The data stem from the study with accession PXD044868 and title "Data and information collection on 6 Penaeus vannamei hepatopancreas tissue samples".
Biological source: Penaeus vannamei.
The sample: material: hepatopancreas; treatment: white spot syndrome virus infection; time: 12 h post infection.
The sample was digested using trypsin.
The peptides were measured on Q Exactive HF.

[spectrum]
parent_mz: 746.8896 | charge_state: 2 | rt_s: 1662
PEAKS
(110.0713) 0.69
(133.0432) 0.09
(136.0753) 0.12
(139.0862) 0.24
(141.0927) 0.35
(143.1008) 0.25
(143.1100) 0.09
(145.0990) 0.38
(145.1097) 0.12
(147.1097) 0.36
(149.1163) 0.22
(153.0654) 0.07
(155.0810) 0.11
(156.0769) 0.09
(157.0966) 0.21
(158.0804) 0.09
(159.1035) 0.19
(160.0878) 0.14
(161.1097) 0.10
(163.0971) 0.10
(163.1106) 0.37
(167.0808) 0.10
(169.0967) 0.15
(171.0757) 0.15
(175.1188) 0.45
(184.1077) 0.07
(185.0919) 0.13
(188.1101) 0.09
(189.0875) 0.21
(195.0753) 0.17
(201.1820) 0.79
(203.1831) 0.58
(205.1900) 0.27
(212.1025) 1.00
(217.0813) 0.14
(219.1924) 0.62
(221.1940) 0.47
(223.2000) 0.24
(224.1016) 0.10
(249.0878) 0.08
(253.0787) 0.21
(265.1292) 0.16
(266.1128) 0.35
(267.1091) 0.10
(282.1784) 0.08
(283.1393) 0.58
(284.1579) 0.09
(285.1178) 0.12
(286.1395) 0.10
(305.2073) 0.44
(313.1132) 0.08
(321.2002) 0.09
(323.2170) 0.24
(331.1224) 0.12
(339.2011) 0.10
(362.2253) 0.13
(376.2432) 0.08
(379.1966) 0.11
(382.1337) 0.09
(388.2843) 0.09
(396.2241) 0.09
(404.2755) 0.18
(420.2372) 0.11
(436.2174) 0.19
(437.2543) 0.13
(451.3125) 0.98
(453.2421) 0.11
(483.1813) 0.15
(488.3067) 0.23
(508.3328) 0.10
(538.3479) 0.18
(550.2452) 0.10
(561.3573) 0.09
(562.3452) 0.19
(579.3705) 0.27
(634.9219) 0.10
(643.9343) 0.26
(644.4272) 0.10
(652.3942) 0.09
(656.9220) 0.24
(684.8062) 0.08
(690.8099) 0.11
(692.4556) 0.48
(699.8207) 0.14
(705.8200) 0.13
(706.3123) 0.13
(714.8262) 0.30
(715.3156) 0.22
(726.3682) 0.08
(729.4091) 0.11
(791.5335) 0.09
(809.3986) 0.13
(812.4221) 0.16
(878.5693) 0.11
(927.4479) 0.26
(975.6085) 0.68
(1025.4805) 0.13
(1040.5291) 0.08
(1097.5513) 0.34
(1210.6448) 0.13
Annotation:
| m/z | ion |
|---|---|
| 451.3125 | y1 |
| 538.3479 | y2 |
| 652.3942 | y3 |
| 812.4221 | y4 |
| 927.4479 | y5 |
| 1040.5291 | y6 |
| 1097.5513 | y7 |
| 1210.6448 | y8 |
| 212.1025 | b2 |
| 283.1393 | b3 |
| 396.2241 | b4 |
| 453.2421 | b5 |
| 195.0753 | b2-NH3 |
| 265.1292 | b3-H2O |
| 266.1128 | b3-NH3 |
| 379.1966 | b4-NH3 |
| 436.2174 | b5-NH3 |
| 184.1077 | a2 |
| 282.1784 | internal PAL |
| 286.1395 | internal GID |
| 339.2011 | internal PALG |
| 133.0432 | C(cam) immonium |
Best candidate: NPALGIDC[Carbamidomethyl]NSK[iTRAQ8plex] - 99%
Monoisotopic mass: 1491.7658 Da; Bonds covered: 9 of 10; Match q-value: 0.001; From protein: T-complex protein 1 subunit epsilon (C7M84_020923, A0A3R7P4W6); Observed mass: 1491.765 Da; Order not shown by the fragments: N1-P2